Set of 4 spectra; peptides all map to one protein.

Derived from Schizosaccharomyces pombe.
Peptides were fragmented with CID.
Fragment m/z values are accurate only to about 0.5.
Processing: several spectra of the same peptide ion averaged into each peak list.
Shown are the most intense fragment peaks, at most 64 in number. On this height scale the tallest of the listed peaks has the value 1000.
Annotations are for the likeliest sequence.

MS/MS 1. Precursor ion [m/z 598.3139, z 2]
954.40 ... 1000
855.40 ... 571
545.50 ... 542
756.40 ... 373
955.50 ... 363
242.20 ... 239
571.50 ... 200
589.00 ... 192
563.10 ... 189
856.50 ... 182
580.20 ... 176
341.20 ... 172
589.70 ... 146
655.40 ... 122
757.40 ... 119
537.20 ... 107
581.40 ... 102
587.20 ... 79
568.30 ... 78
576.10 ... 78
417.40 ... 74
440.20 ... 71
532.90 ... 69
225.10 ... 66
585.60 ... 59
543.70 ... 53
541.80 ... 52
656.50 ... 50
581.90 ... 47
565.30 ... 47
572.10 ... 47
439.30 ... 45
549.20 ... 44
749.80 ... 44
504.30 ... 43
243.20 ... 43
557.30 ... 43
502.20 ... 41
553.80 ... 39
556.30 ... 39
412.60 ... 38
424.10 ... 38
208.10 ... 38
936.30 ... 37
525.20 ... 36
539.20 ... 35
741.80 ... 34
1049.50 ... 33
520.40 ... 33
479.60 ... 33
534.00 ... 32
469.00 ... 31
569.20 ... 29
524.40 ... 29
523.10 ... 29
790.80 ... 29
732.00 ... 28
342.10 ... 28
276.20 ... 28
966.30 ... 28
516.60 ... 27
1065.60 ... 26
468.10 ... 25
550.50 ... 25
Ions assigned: 276.20 y2, 439.30 y3, 568.30 y4, 655.40 y5, 756.40 y6, 855.40 y7, 954.40 y8, 242.20 b2, 341.20 b3, 440.20 b4, 1049.50 b9, 1065.60 y9-NH3, 225.10 b2-NH3, 524.40 b5-NH3, 569.20 y4 isotope, 656.50 y5 isotope, 856.50 y7 isotope, 955.50 y8 isotope
Proposed peptide: LQVVTSEYEK (very high, 99%)

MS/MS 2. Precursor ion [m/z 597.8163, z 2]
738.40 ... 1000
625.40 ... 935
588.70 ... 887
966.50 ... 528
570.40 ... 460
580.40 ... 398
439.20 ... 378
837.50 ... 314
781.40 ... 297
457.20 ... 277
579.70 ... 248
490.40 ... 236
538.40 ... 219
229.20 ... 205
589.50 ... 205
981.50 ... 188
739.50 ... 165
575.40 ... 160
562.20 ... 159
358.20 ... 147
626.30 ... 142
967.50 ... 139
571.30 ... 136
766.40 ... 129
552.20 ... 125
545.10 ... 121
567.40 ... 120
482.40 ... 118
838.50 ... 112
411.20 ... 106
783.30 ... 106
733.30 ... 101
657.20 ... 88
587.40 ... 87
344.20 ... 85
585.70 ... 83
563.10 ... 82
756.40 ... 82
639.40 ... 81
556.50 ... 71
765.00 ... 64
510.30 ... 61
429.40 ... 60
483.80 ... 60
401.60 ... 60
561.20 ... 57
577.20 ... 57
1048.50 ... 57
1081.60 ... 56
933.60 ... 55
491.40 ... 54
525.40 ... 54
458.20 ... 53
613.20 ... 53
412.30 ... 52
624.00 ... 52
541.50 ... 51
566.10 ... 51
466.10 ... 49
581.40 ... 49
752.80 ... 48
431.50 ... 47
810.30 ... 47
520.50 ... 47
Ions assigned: 439.20 y3, 538.40 y4, 625.40 y5, 738.40 y6, 837.50 y7, 966.50 y8, 483.80 y8++, 1081.60 y9, 541.50 y9++, 229.20 b2, 358.20 b3, 457.20 b4, 570.40 b5, 756.40 b7, 1048.50 b9, 639.40 b6-H2O, 429.40 a4, 588.70 prec-H2O++, 458.20 b4 isotope, 571.30 b5 isotope, 626.30 y5 isotope, 739.50 y6 isotope, 838.50 y7 isotope, 967.50 y8 isotope
Proposed peptide: LDEVLSVYEK (very high, 99%)

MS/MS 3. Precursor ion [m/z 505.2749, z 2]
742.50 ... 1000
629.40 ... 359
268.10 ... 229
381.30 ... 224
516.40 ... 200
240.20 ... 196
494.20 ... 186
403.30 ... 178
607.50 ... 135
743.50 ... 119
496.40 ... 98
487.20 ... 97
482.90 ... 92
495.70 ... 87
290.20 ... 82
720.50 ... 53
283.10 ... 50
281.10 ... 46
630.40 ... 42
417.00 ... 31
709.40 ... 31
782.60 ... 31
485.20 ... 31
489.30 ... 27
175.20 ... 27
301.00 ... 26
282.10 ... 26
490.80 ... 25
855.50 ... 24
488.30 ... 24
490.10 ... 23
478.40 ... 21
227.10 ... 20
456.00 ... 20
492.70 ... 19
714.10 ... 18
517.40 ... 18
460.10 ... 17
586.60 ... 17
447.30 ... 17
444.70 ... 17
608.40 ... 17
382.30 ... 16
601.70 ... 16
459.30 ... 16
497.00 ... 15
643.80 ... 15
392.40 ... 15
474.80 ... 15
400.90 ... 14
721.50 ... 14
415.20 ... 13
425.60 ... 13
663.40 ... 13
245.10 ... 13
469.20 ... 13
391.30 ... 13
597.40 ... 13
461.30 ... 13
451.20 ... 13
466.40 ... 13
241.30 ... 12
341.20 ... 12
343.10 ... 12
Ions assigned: 175.20 y1, 290.20 y2, 403.30 y3, 629.40 y5, 742.50 y6, 268.10 b2, 381.30 b3, 478.40 b4, 607.50 b5, 720.50 b6, 240.20 a2, 496.40 prec-H2O++, 382.30 b3 isotope, 608.40 b5 isotope, 630.40 y5 isotope, 721.50 b6 isotope, 743.50 y6 isotope
Proposed peptide: Q[Gln->pyro-Glu]RLPELDR (very high, 98%)

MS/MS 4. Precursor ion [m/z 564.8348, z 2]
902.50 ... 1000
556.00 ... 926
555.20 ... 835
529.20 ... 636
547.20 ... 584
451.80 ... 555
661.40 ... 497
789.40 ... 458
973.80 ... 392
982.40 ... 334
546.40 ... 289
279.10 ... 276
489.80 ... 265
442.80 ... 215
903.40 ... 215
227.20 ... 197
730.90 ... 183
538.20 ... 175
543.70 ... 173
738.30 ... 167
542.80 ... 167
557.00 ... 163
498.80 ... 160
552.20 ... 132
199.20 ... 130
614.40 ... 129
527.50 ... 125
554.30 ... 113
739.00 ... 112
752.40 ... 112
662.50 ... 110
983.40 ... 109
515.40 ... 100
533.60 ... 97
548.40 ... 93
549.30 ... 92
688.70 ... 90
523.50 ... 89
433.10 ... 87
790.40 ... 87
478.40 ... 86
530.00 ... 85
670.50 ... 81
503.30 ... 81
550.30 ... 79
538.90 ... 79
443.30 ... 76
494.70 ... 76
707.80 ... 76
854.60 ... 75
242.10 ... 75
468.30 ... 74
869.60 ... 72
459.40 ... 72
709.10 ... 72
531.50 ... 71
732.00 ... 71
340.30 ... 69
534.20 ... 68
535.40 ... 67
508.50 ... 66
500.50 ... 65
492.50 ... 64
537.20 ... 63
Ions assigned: 459.40 y4, 661.40 y6, 789.40 y7, 902.50 y8, 451.80 y8++, 508.50 y9++, 227.20 b2, 340.30 b3, 468.30 b4, 670.50 b6, 869.60 b8, 242.10 y2-H2O, 537.20 b5-H2O, 199.20 a2, 556.00 prec-H2O++, 662.50 y6 isotope, 790.40 y7 isotope, 903.40 y8 isotope
Proposed peptide: LILQSDQAIK (very high, 99%)

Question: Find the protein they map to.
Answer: Structural maintenance of chromosomes protein 2 (cut14, P41003).

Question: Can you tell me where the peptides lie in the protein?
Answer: LDEVLSVYEK (353-362), LQVVTSEYEK (689-698), QRLPELDR (758-765), LILQSDQAIK (766-775).

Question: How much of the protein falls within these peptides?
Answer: Residue count: 38 covered of 1172 total (3%).